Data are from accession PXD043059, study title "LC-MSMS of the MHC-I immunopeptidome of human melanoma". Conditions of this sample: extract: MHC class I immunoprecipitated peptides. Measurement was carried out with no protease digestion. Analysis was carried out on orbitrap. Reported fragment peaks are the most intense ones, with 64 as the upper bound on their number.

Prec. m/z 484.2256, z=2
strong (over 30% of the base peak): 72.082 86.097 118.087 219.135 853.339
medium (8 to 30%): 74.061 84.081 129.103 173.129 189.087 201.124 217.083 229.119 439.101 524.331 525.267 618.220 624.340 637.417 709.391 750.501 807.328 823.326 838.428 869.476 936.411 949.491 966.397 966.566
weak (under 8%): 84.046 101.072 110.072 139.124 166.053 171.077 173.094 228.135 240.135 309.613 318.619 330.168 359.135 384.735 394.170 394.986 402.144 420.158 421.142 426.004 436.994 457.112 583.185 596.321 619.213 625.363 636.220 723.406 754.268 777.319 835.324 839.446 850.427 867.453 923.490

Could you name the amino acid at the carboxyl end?
Valine, i.e. V.

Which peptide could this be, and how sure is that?
SEGM(ox)NTITV (confidence 0.99)

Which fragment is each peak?
72.082 is immonium V; 74.061 is immonium T; 84.046 is immonium E-18; 86.097 is immonium L/I; 118.087 is y1; 189.087 is a2; 201.124 is y2-18; 217.083 is b2; 219.135 is y2; 420.158 is internal GM(ox)NT; 421.142 is b4; 618.220 is b6-18; 619.213 is b6-17

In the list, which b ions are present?
b2 and b4.

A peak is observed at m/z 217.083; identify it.
m/z 217.083 is identified as b2, representing the first 2 residues (SE), charge 1+.

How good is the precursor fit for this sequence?
The m/z should be 484.2237 in theory, so the error is +4.0 ppm.